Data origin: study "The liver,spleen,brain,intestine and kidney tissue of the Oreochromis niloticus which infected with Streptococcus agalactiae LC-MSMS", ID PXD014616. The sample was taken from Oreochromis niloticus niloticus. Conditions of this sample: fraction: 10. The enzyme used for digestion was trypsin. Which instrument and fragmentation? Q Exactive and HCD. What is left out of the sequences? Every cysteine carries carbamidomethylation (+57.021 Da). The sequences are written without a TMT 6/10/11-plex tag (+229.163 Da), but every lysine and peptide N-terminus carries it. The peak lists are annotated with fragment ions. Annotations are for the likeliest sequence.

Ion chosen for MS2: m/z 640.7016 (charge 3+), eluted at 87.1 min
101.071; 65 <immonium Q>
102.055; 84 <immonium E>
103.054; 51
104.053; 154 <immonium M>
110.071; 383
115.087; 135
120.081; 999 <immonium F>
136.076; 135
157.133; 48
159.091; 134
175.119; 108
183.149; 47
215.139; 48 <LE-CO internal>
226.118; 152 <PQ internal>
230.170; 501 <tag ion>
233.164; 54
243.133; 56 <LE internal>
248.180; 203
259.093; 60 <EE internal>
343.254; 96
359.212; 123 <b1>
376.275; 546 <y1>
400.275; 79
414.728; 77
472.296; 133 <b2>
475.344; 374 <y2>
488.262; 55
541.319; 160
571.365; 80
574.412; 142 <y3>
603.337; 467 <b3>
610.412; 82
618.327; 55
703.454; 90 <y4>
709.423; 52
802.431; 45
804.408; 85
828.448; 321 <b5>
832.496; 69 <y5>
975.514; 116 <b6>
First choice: EIMPQFLEEVVK
Reliability: very high, 99%
Molecular formula: C83[13C]8H148N16[15N]2O24S | Calculated monoisotopic mass: 1919.0844 Da | Error: -0.7 ppm | Share of listed intensity explained: 68% | Bonds covered: 10 of 11 | Neutral mass: 1919.083 Da | Order not shown by the fragments: P4-Q5